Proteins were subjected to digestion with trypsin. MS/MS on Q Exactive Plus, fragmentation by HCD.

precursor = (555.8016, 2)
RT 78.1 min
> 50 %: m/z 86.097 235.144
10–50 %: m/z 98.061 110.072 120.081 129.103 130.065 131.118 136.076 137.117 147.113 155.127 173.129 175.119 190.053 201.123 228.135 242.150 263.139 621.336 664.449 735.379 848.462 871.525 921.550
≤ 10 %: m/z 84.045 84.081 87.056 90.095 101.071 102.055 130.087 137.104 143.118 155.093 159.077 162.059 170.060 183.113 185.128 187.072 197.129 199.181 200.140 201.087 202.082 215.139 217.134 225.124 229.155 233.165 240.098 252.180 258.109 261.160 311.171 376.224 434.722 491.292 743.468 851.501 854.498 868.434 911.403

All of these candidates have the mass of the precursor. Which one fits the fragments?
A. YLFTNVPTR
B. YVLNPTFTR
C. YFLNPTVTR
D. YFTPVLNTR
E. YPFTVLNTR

The answer is B, YVLNPTFTR.

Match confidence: good
Labelled peaks:
- 86.097: imm L/I
- 87.056: imm N
- 120.081: imm F
- 136.076: imm Y
- 175.119: y1
- 200.140: int(LN-CO)
- 228.135: int(LN)
- 235.144: a2
- 263.139: b2
- 311.171: y5²⁺
- 376.224: b3
- 621.336: y5
- 735.379: y6
- 848.462: y7